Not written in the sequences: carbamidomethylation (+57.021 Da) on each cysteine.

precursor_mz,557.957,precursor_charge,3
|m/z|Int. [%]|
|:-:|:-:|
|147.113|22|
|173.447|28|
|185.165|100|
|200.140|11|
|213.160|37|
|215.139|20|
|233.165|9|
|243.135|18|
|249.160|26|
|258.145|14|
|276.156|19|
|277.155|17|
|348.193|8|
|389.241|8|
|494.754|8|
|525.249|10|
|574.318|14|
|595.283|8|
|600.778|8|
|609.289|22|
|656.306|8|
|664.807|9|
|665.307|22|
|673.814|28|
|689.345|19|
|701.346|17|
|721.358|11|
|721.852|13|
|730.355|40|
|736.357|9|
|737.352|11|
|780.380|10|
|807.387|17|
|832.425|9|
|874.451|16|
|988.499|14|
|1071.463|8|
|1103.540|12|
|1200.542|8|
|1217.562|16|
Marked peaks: 147.113 (y1 +K); 276.156 (y2 +E); 389.241 (y3 +L); 574.318 (y5 +NA); 689.345 (y6 +D); 874.451 (y8 +GK); 988.499 (y9 +N); 494.754 (y9²⁺); 1103.540 (y10 +D); 1217.562 (y11 +N); 609.289 (y11²⁺); 673.814 (y12²⁺ +E); 730.355 (y13²⁺ +I); 213.160 (b2 +IV); 258.145 (y2-H2O); 1200.542 (y11-NH3); 600.778 (y11-NH3²⁺); 664.807 (y12-H2O²⁺); 665.307 (y12-NH3²⁺); 721.358 (y13-H2O²⁺); 721.852 (y13-NH3²⁺); 780.380 (b7-H2O); 185.165 (a2); 215.139 (internal-IE-CO); 243.135 (internal-IE)
Putative peptide: IVIENDNGKDNALEK
Est. probability: 99%
Modified residues: none
Molecular formula: C70H118N20O27
Monoisotopic mass: 1670.8475 Da
Cleavages seen: 11 of 14
Source protein: Glycosyltransferase, group 1 family protein (HMPREF0397_0424, D5RB39)
Residues: 37-51
Protein's organism: Fusobacterium nucleatum
Order not fixed by the main ion series: I1-V2, G8-K9, N11-A12

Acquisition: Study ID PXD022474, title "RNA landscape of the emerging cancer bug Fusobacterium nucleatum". Sampled organism(s): Fusobacterium nucleatum subsp. nucleatum ATCC 23726. Recorded for this sample: strain: ATCC 23726. For digestion, trypsin was used. The fragmentation method was HCD, and the measurements were made on Orbitrap Fusion.